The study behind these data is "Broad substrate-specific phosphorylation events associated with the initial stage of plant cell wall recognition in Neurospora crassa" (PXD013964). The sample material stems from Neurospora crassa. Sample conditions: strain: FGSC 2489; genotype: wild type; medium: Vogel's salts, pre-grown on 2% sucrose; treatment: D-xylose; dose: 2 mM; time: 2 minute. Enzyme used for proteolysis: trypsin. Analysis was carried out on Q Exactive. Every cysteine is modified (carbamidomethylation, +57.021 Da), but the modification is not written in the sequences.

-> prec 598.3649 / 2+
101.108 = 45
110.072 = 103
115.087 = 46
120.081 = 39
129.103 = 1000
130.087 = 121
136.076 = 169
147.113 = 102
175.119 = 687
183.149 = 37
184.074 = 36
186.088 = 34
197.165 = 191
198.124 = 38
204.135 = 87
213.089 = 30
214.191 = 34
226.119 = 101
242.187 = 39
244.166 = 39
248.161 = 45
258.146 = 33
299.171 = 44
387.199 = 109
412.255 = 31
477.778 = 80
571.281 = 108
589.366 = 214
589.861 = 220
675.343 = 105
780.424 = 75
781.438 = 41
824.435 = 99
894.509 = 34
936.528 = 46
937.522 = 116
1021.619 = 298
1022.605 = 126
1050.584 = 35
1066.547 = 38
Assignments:
ion	m/z
y1 +R	175.119
y3 +PD	387.199
y8^2+	477.778
b2 +KI	242.187
b9	1021.619
y7-NH3	824.435
y8-NH3	937.522
a1	101.108
a2	214.191
p-H2O^2+	589.366
internal GQ	186.088
internal PD	213.089
internal IGQ	299.171
internal IIGQ	412.255
Candidate peptides:
#1 KIIGQIRPDR - 90%
Mods: none | Error: -3.7 ppm | Share of listed intensity explained: 38% | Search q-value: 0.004 | From protein: ATP-dependent RNA helicase dbp2 (drh-1, Q7SBC6) | Residues: 302-311 | Precursor neutral mass: 1194.715 Da | Order not shown by the fragments: K1-I2, I3-R7, P8-D9